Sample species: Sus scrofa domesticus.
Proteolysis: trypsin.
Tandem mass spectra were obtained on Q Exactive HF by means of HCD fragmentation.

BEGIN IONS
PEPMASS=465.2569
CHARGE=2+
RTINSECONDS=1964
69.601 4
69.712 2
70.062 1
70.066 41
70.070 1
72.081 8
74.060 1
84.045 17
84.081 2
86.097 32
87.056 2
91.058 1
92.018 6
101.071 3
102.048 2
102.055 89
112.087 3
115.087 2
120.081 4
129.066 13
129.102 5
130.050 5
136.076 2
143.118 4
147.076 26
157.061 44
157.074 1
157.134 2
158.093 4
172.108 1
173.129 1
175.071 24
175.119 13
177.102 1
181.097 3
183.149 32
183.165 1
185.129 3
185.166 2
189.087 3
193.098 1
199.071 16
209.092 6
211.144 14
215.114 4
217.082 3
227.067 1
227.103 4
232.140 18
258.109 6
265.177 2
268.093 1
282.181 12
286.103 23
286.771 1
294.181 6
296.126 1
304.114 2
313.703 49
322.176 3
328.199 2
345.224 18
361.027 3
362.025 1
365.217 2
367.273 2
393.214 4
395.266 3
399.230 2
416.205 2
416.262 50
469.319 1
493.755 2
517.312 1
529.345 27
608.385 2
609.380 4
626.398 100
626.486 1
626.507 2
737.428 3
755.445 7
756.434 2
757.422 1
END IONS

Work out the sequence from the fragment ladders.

Taking the precursor at m/z 465.2569 with its charge of 2+, we get a neutral mass of 928.499 Da.

Beginning at water plus a proton (19.018), read the y ions from the C-terminus:
y1 175.119: +156.101 = R
y2 232.140: +57.021 = G
y3 345.224: +113.084 = L/I
y4 416.262: +71.038 = A
y5 529.345: +113.083 = L/I
y6 626.398: +97.053 = P
y7 755.445: +129.047 = E
Delta mass, final y ion to intact peptide (MH+): 174.06 = maybe S + S

The b series goes from the N-terminus, and its starting value is a proton (1.007):
b2 175.071: +174.064 = maybe S + S
b3 304.114: +129.043 = E

Partial sequence: [gap 174.064]EPLALGR. Any L could be I.

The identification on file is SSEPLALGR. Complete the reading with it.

174.064: SS, 174.064 by calculation
Calculated mass 928.498 Da; observed 928.499 Da.

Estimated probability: 0.99
Assigned peaks: y1 175.119, y2 232.140, y3 345.224, y4 416.262, y5 529.345, y5^2 265.177, y6 626.398, y6^2 313.703, y7 755.445, b2 175.071, b3 304.114, y1-NH3 158.093, y2-NH3 215.114, y3-NH3 328.199, y7-H2O 737.428, b2-H2O 157.061, b3-H2O 286.103, a2 147.076, LA-CO internal 157.134, PL-CO internal 183.149, LA internal 185.129, SE-CO internal 189.087, SE-H2O internal 199.071, EP-H2O internal 209.092, PL internal 211.144, SE internal 217.082, EP internal 227.103, PLA internal 282.181, PLAL internal 395.266, immonium P 70.066, immonium E-H2O 84.045, immonium L/I 86.097, immonium E 102.055, immonium R-NH3 112.087